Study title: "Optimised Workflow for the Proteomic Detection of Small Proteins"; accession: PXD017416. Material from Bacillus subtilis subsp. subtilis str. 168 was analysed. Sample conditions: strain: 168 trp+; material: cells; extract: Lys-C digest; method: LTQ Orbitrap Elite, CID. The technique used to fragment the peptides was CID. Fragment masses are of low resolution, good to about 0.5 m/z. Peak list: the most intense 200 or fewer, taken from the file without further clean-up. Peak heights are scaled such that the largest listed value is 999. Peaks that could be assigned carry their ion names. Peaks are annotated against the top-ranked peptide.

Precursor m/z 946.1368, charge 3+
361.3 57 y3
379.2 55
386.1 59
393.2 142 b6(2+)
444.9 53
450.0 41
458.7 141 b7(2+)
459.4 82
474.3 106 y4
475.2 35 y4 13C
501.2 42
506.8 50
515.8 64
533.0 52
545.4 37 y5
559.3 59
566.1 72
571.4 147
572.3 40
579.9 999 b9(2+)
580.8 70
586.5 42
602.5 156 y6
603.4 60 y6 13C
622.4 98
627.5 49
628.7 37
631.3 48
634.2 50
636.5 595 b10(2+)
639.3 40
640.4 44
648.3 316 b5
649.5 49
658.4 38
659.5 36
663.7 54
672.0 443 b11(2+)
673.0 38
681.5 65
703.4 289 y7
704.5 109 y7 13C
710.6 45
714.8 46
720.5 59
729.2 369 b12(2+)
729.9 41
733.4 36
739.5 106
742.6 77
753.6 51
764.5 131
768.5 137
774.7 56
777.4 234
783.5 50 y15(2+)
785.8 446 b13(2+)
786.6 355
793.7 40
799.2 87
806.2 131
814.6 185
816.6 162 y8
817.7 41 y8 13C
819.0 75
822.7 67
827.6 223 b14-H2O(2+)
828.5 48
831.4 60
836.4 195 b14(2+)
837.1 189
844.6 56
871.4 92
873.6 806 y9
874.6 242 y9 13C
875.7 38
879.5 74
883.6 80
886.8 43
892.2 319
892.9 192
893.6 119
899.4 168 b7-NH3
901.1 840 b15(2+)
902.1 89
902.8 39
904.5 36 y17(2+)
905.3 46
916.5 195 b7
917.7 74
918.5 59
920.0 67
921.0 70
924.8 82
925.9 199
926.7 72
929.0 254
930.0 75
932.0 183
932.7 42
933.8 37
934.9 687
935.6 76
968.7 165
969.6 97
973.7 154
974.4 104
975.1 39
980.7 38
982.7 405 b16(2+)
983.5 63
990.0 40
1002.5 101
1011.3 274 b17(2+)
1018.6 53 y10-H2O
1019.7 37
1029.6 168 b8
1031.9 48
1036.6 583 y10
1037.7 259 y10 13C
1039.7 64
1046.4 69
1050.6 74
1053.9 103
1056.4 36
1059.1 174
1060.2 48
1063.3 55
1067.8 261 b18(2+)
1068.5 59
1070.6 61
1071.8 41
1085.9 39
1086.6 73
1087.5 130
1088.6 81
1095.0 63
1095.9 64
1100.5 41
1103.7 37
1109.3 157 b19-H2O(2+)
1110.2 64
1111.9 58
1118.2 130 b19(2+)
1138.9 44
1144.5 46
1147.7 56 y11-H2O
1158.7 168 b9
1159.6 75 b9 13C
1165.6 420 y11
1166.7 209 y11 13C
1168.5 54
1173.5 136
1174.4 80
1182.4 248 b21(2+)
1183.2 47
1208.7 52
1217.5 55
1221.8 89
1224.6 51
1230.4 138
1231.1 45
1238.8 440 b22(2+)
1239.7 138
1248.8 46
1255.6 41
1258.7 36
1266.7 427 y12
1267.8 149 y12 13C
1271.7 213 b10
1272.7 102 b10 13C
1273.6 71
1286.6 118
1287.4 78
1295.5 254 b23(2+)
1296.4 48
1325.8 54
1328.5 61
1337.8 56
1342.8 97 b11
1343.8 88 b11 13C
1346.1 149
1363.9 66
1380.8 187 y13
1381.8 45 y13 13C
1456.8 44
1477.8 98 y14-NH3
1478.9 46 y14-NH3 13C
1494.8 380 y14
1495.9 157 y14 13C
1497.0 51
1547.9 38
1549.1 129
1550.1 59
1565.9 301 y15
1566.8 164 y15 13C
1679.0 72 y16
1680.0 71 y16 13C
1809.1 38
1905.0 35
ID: [+43.0058]-ARDFDHMLEIANNTEYGLTGALLTK
Assignment confidence: tentative